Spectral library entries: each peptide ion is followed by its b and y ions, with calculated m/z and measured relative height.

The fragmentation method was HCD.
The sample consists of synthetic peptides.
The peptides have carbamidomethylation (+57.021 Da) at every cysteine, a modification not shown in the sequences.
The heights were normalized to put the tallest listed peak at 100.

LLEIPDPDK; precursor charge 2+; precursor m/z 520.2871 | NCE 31
147.11 40 y1
227.18 77 b2
262.14 15 y2
286.14 12 y5++
356.22 42 b3
359.19 100 y3
474.22 10 y4
571.27 94 y5
684.36 28 y6
813.40 54 y7
926.48 18 y8

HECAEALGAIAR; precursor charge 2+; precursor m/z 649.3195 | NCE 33
175.12 11 y1
246.16 3 y2
267.11 54 b2
359.24 2 y3
406.17 1 b7++
427.14 6 b3
430.28 2 y4
434.68 2 b8++
436.25 1 y9++
487.30 13 y5
498.18 5 b4
516.27 1 y10++
580.79 1 y11++
600.38 10 y6
627.22 6 b5
671.42 21 y7
698.26 5 b6
800.46 17 y8
811.34 3 b7
868.36 3 b8
871.50 29 y9
939.40 6 b9
1031.53 100 y10
1052.48 2 b10
1123.52 1 b11
1160.57 62 y11

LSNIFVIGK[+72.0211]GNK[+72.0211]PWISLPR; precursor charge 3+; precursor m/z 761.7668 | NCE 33
175.12 4 y1
201.12 2 b2
272.17 18 y2
315.17 21 b3
385.26 5 y3
386.23 1 y6++
428.25 6 b4
434.76 7 y7++
472.29 28 y4
534.81 2 y8++
575.32 4 b5
585.37 18 y5
674.39 6 b6
720.40 1 y11++
748.91 1 y12++
771.45 13 y6
787.47 2 b7
805.46 1 y13++
844.49 1 b8
868.50 100 y7
1044.61 1 b9
1068.62 7 y8
1101.63 1 b10
1182.66 4 y9
1215.67 1 b11
1239.68 19 y10
1415.79 1 b12
1439.80 1 y11
1496.82 5 y12
1609.91 1 y13

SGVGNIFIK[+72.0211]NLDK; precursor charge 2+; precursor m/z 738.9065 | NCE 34
145.06 7 b2
147.11 12 y1
244.13 16 b3
262.14 17 y2
301.15 7 b4
375.22 13 y3
415.19 12 b5
475.27 2 y7++
489.27 41 y4
528.28 14 b6
689.38 60 y5
802.47 46 y6
949.54 100 y7
1062.62 22 y8
1176.66 8 y9
1233.68 27 y10

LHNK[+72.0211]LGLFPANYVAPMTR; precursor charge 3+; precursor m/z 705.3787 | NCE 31
175.12 53 y1
251.15 29 b2
252.63 19 y4++
288.15 11 y5++
368.21 19 b6++
407.21 8 y3
424.75 8 b7++
504.26 70 y4
560.28 20 y10++
565.31 17 b4
575.30 100 y5
582.33 1 b10++
633.82 12 y11++
674.37 52 y6
678.39 20 b5
720.89 14 b12++
735.41 39 b6
775.41 1 y14++
837.43 42 y7
848.50 52 b7
854.46 2 b15++
919.98 3 b16++
932.49 1 y16++
951.47 40 y8
995.57 71 b8
1001.02 2 y17++
1022.51 15 y9
1119.56 66 y10
1163.66 2 b10
1266.63 3 y11
1277.70 4 b11
1440.76 1 b12

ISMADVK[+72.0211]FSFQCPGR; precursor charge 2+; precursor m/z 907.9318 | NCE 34
175.12 33 y1
201.12 5 b2
332.16 2 b3
964.48 85 b8
1051.51 2 b9
1198.58 100 b10
1297.64 22 y10
1614.74 2 y13

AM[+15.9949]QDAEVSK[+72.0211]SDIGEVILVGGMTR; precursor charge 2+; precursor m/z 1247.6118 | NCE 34
175.12 35 y1
219.08 17 b2
276.17 8 y2
347.14 14 b3
462.17 26 b4
464.23 14 y4
521.25 100 y5
620.32 36 y6
662.24 12 b6
733.40 46 y7
761.31 11 b7
846.49 26 y8
945.55 23 y9
1131.62 42 y11
1244.70 27 y12
1359.73 21 y13
1446.76 42 y14
1646.88 8 y15
1733.91 34 y16
1832.98 10 y17

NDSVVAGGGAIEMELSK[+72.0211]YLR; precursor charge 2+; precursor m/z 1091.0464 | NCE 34
175.12 34 y1
230.08 49 b2
317.11 24 b3
416.18 22 b4
738.41 16 y5
851.50 21 y6
980.54 14 y7
1111.58 40 y8
1240.62 36 y9
1353.71 24 y10
1424.75 15 y11
1481.77 13 y12
1538.79 23 y13
1595.81 100 y14
1666.85 73 y15
1765.92 27 y16

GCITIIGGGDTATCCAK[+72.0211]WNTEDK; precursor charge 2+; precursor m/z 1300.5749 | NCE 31
147.11 29 y1
262.14 22 y2
331.14 8 b3
391.18 48 y3
432.19 3 b4
492.23 24 y4
606.27 94 y5
715.38 4 b7
772.40 22 b8
792.35 100 y6
829.42 11 b9
992.47 58 y7
1028.44 10 y18++
1063.51 21 y8
1942.79 11 y17

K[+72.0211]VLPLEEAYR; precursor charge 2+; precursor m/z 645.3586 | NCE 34
175.12 11 y1
300.19 33 b2
338.18 1 y2
409.22 5 y3
413.28 13 b3
439.22 12 y7++
495.77 3 y8++
538.26 8 y4
667.30 8 y5
780.39 7 y6
877.44 100 y7
881.50 1 b7
990.53 50 y8
1089.59 7 y9

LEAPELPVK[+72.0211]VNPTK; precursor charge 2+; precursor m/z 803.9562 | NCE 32
147.11 11 y1
243.13 64 b2
248.16 3 y2
314.17 9 b3
345.21 13 y3
411.22 10 b4
429.26 1 y7++
459.26 17 y4
477.78 12 y8++
525.30 3 b9++
534.33 10 y9++
540.27 10 b5
558.32 7 y5
631.85 2 b11++
647.37 24 y11++
653.35 6 b6
682.89 3 y12++
747.41 3 y13++
758.44 14 y6
849.47 1 b8
857.51 5 y7
954.56 100 y8
1067.65 17 y9
1196.69 6 y10
1293.74 15 y11
1364.78 5 y12

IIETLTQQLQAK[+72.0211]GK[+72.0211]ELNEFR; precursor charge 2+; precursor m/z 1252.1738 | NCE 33
175.12 29 y1
227.18 32 b2
322.19 30 y2
356.22 9 b3
451.23 12 y3
457.27 25 b4
565.27 20 y4
570.35 7 b5
671.40 7 b6
678.36 29 y5
807.40 34 y6
927.51 13 b8
1040.60 8 b9
1064.54 100 y8
1264.65 56 y9
1335.69 60 y10
1463.75 67 y11
1576.83 50 y12
1704.89 24 y13
1832.95 14 y14
1934.00 14 y15

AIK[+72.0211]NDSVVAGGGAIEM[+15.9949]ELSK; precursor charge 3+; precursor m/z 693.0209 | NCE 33
147.11 20 y1
185.13 11 b2
234.14 32 y2
312.16 6 y5++
347.23 13 y3
351.18 8 b6++
385.24 31 b3
400.71 8 b7++
433.22 12 y7++
450.25 28 b8++
476.27 17 y4
485.76 14 b9++
499.29 8 b4
514.27 7 b10++
542.79 5 b11++
571.30 3 b12++
589.79 2 y12++
614.31 19 b5
623.31 37 y5
639.32 3 y13++
701.35 39 b6
752.35 100 y6
800.41 86 b7
865.43 66 y7
899.48 19 b8
922.46 3 b18++
936.47 15 y8
970.52 4 b9
993.49 32 y9
1050.51 31 y10
1107.54 75 y11
1178.57 46 y12
1212.62 5 b13
1277.64 8 y13